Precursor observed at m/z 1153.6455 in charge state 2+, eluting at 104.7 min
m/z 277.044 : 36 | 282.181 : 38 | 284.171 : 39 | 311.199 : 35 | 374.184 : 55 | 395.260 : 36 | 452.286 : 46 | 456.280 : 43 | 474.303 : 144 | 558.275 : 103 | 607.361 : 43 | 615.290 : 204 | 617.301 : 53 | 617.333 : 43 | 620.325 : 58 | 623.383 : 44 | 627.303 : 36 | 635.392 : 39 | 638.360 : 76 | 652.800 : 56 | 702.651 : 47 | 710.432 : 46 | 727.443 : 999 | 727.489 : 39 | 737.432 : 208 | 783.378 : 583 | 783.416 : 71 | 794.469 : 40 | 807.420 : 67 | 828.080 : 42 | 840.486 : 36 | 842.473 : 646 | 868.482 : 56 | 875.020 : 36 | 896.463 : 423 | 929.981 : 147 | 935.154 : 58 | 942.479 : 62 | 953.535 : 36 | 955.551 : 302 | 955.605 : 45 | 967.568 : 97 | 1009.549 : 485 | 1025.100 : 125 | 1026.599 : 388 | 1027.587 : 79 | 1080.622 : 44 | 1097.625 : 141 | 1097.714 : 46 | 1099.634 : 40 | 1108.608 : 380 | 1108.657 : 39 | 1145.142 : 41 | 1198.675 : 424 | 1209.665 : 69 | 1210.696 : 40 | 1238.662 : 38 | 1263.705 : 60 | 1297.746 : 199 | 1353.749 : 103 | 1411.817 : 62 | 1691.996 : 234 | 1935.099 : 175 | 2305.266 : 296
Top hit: (-17.03)-QFLWGPALLVTAALDPGVTVVR
Conf.: 0.99
Elemental formula: C110H172N26O28; Calculated mass: 2305.2834 Da; Error: -3.0 ppm; Matched intensity: 69%; Bond coverage: 13 of 21; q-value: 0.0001; Neutral mass: 2305.276 Da; Order not shown by the fragments: Q1-L3, P6-A7, P16-V18, T19-R22
Fragment matches: 282.181 internal PAL, 474.303 y4, 558.275 b4, 615.290 b5, 727.443 y7, 783.378 b7, 842.473 y8, 875.020 y18++, 896.463 b8, 955.551 y9, 1009.549 b9, 1026.599 y10, 1080.622 a10, 1097.625 y11, 1108.608 b10, 1145.142 parent-NH3++, 1198.675 y12, 1209.665 b11, 1297.746 y13, 1691.996 y17, 1935.099 y19

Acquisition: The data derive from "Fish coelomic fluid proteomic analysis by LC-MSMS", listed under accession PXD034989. The protease used was trypsin. Instrument: timsTOF Pro.